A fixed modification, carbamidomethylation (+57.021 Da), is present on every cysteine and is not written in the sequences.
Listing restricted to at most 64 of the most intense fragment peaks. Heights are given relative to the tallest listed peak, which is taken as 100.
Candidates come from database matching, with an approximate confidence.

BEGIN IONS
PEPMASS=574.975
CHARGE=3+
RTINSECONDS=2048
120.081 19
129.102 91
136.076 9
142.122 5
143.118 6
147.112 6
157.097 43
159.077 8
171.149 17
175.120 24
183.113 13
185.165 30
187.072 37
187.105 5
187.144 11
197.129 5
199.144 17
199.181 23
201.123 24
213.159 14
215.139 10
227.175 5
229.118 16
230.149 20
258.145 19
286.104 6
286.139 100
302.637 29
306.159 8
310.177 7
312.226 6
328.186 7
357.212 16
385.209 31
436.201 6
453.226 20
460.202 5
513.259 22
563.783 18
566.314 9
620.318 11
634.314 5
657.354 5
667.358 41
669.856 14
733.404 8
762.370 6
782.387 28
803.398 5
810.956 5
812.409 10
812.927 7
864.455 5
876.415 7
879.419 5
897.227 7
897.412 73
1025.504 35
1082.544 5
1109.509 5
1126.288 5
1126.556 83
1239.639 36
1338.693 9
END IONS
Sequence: VGEVVITKDDTLFMR
Reliability: 99%
Molecular formula: C76H127N19O24S; Calculated mass: 1721.9022 Da; Backbone bonds with an ion: 13 of 14; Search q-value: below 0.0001; Protein: Heat shock protein 60 (EmuJ_001190900, A0A068XUP7); Species: Echinococcus multilocularis; Measured neutral mass: 1721.903 Da; Stretches of unproven order: V1-G2
Peak annotations:
b3	286.14
a2	129.10
y9	1126.56
y7	897.41
b2	157.10
y5	667.36
internal GE	187.07
y10	1239.64
y8	1025.50
b4	385.21
internal VI-CO	185.17
y6	782.39
y1	175.12
internal EV-CO	201.12
y8++	513.26
y3	453.23
internal TK	230.15
immonium F	120.08
a3	258.15
y9++	563.78
internal VV-CO	171.15
internal VV	199.14
internal EV	229.12
a4	357.21
y11++	669.86
internal VI	213.16
y10++	620.32
internal IT-CO	187.14
internal IT	215.14
y11	1338.69
y4	566.31
y2	306.16
internal GE-CO	159.08
internal EVV-H2O	310.18
internal EVV	328.19
internal VVI	312.23
y3-NH3	436.20
internal IT-H2O	197.13
internal TKDD	460.20

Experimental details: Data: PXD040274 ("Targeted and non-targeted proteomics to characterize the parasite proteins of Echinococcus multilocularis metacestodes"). The sample originates from Echinococcus multilocularis. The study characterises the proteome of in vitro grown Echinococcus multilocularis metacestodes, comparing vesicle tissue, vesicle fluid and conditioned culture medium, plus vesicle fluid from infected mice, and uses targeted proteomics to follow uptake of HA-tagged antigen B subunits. Experimental condition: material: metacestode vesicle tissue; method: nanoLC C18, Q Exactive, data-dependent label-free. Proteolysis was carried out with trypsin. Fragmentation mode: HCD.